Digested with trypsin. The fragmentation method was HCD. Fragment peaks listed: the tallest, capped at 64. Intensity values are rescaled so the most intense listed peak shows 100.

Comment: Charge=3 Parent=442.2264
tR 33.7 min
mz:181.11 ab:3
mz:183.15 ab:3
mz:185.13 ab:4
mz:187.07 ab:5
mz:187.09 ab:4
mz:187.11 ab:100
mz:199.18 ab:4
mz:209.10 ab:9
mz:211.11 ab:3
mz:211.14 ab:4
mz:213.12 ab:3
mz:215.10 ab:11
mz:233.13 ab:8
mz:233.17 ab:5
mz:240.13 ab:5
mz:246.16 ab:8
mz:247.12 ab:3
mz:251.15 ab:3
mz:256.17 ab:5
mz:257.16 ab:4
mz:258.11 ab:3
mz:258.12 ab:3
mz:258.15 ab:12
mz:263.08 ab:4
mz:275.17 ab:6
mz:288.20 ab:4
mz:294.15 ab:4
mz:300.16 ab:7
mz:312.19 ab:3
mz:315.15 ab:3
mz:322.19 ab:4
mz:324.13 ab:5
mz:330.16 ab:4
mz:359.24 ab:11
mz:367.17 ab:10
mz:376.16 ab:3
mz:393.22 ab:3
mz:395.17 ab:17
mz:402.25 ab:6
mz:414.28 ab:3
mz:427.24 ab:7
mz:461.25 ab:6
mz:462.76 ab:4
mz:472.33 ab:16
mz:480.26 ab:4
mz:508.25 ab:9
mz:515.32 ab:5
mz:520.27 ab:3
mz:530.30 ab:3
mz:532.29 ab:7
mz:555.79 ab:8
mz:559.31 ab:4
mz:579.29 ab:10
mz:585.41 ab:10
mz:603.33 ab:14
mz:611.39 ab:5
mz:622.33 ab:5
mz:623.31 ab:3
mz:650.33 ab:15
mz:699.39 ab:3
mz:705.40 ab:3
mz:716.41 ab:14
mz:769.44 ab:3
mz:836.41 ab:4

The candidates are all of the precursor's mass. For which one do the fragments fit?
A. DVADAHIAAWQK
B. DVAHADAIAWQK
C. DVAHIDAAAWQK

A fits best. Matching b and y ions: 10 for A, 7 for B and 7 for C.

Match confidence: 99%
Assigned peaks: 275.17 -> y2; 461.25 -> y3; 532.29 -> y4; 603.33 -> y5; 716.41 -> y6; 427.24 -> y7 2+; 462.76 -> y8 2+; 520.27 -> y9 2+; 555.79 -> y10 2+; 215.10 -> b2; 257.16 -> y2-H2O; 699.39 -> y6-NH3; 187.11 -> a2; 258.15 -> a3; 181.11 -> int(AH-CO); 185.13 -> int(IA); 187.07 -> int(AD); 209.10 -> int(AH); 251.15 -> int(HI); 256.17 -> int(IAA); 258.11 -> int(ADA); 258.12 -> int(AW); 315.15 -> int(WQ); 322.19 -> int(AHI); 324.13 -> int(DAH); 393.22 -> int(AHIA); 395.17 -> int(ADAH)